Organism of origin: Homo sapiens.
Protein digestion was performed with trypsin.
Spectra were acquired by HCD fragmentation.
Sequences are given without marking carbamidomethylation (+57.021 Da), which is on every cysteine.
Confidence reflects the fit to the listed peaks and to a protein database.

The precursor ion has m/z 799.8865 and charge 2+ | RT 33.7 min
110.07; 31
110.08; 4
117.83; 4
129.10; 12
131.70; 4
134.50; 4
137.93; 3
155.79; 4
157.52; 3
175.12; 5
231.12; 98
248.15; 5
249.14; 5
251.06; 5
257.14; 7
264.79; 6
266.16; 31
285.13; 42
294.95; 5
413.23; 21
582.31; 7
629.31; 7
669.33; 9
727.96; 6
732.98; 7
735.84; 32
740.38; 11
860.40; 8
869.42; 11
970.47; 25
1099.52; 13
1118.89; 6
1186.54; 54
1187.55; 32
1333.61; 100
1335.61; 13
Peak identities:
  175.12 y_1 +R
  582.31 y_4 +YIM
  669.33 y_5 +S
  740.38 y_6 +A
  869.42 y_7 +E
  970.47 y_8 +T
  1099.52 y_9 +E
  1186.54 y_10 +S
  1333.61 y_11 +F
  735.84 y_12^2 +H
  266.16 b_2 +KH
  413.23 b_3 +F
  629.31 b_5 +SE
  248.15 b_2-H2O
  249.14 b_2-NH3
  257.14 int(HF-CO)
  285.13 int(HF)
  110.07 imm H
Candidate peptides:
1. KHFSETEASYIMR (prob. 0.99)
Formula: C70H107N19O22S
Calculated monoisotopic mass: 1597.7559 Da
Error: +1.6 ppm
Backbone bonds with an ion: 10 of 12
Protein match: Ribosomal protein S6 kinase alpha-5 (RPS6KA5, O75582)
Species: Homo sapiens
Measured neutral mass: 1597.758 Da
Order taken from the database: Y10-M12